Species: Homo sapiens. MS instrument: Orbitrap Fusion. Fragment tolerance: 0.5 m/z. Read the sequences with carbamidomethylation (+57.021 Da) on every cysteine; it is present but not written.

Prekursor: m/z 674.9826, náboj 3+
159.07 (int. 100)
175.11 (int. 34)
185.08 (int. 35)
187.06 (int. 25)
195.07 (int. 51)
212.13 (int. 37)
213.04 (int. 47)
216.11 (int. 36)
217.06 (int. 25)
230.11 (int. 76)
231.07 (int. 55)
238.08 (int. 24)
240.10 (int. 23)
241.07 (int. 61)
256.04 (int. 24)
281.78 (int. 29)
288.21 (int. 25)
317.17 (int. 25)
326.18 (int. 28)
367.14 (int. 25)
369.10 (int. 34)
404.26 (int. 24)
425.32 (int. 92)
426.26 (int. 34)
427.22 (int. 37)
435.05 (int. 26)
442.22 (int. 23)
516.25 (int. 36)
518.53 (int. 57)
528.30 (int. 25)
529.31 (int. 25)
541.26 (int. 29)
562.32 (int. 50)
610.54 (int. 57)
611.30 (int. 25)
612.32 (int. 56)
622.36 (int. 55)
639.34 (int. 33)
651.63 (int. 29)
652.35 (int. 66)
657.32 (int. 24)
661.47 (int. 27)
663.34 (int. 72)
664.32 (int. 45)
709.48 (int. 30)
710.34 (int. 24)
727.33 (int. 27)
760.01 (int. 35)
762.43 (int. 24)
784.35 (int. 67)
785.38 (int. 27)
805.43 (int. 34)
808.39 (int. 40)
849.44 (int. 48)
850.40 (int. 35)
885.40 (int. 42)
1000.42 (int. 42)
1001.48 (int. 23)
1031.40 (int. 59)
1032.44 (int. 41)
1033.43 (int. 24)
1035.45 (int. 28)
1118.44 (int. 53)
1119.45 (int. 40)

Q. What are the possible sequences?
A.
1) K(+8)TEPSAWSQDTGDANTNGK(+8): 99%

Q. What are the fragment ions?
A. y2 at 212.13, y3 at 326.18, y4 at 427.22, y5 at 541.26, y6 at 612.32, y7 at 727.33, y8 at 784.35, y9 at 885.40, y10 at 1000.42, b2 at 238.08, b3 at 367.14, b6 at 622.36, b7 at 808.39, b16²⁺ at 849.44, imm(W) at 159.07, y8 M+1 at 785.38, y10 M+1 at 1001.48

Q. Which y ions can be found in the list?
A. y2, y3, y4, y5, y6, y7, y8, y9 and y10.